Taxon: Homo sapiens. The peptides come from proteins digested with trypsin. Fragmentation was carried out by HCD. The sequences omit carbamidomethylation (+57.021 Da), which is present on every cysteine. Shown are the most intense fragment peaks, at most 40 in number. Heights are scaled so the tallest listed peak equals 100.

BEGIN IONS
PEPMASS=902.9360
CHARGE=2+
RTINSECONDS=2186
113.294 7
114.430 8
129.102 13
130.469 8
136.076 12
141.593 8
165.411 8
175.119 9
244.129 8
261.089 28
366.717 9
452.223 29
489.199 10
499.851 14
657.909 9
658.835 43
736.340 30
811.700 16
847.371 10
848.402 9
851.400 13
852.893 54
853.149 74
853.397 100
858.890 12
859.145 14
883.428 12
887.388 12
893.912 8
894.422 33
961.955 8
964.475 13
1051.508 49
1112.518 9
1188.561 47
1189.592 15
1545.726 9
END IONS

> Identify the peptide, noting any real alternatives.
MEIDKHSLNIGDYNR (99%)

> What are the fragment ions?
136.08: Imm-Y, 175.12: y1, 244.13: int. DK, 261.09: b2, 452.22: y3, 489.20: b4, 658.84: y11^2, 736.34: b6-18, 851.40: y7, 893.91: p-18^2, 894.42: p-17^2, 964.48: y8, 1051.51: y9, 1188.56: y10

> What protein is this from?
Trinucleotide repeat-containing gene 6A protein (TNRC6A, Q8NDV7), residues 1239 to 1253.